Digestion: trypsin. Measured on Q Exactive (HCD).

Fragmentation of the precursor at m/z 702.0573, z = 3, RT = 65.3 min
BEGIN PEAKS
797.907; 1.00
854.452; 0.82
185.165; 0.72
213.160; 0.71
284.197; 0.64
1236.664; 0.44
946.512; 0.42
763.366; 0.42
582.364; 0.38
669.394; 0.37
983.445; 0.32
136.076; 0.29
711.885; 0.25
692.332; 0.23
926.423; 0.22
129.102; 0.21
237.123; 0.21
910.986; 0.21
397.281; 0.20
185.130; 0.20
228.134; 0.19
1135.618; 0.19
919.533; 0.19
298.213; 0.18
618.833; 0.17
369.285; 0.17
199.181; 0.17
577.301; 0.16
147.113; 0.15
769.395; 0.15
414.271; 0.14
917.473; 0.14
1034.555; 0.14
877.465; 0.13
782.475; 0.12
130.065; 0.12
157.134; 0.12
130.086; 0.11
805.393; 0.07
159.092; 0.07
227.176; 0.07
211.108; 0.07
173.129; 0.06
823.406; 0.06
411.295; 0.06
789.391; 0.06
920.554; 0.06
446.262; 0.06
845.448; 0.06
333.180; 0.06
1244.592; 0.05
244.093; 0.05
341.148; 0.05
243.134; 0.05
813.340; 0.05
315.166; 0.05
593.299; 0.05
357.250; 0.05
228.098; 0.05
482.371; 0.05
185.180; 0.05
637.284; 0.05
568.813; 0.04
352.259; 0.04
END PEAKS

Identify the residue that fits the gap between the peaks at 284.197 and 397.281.
The two peaks differ by 113.084; this matches leucine or isoleucine (L/I), residue mass 113.084.

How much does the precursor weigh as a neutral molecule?
2103.150 Da. Working: subtract the proton mass 1.00728 from the m/z, then multiply by 3.

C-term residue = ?
It is lysine (K).

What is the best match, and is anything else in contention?
VLALLGDSVTTDHISPAGPIK
Probability correct: 99%

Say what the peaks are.
y16++ at 797.907; y17++ at 854.452; a2 at 185.165; b2 at 213.160; b3 at 284.197; y12 at 1236.664; y19++ at 946.512; y6 at 582.364; y7 at 669.394; y14++ at 711.885; y1-H2O at 129.102; y18++ at 910.986; b4 at 397.281; internal LA at 185.130; y11 at 1135.618; y9 at 919.533; internal LAL at 298.213; y12++ at 618.833; a4 at 369.285; internal LL-CO at 199.181; y1 at 147.113; y15++ at 769.395; y4 at 414.271; y10 at 1034.555; y8 at 782.475; internal LA-CO at 157.134; y1-NH3 at 130.086; internal LL at 227.176; internal LALL at 411.295; y16-NH3++ at 789.391; y17-H2O++ at 845.448; y3 at 357.250

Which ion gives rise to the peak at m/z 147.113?
m/z 147.113, ion y1, the last residue (K), charge 1+.